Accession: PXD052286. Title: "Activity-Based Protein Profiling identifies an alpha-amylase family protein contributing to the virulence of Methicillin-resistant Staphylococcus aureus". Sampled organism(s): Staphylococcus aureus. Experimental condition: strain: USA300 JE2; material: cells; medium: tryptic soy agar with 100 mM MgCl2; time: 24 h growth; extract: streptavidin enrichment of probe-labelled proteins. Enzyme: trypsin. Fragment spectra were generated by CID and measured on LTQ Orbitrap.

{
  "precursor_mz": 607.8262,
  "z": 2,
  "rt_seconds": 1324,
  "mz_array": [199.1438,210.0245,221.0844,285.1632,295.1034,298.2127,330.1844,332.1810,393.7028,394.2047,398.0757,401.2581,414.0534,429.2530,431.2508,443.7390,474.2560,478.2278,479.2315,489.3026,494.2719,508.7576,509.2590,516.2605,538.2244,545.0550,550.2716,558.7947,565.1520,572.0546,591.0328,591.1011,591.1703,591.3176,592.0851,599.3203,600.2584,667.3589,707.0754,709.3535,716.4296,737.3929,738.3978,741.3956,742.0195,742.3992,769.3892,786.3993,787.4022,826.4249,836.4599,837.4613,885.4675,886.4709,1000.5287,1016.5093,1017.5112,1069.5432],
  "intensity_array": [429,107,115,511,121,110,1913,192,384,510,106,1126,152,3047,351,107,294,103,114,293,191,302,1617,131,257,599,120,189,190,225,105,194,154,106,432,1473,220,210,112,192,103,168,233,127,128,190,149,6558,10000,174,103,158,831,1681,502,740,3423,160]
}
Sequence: VVMVPNTPTEK 0.90
Modifications: none; Elemental formula: C53H91N13O17S; Monoisotopic mass: 1213.6377 Da; Precursor mass error: +0.2 ppm; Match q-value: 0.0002; Order taken from the database: P5-T7, P8-K11
Assigned peaks: {"b2": 199.1438, "b3": 330.1844, "y7^2": 393.7028, "a4": 401.2581, "b4": 429.2530, "y4": 474.2560, "y9^2": 508.7576, "b7": 741.3956, "y7": 786.3993, "y8": 885.4675, "y9": 1016.5093}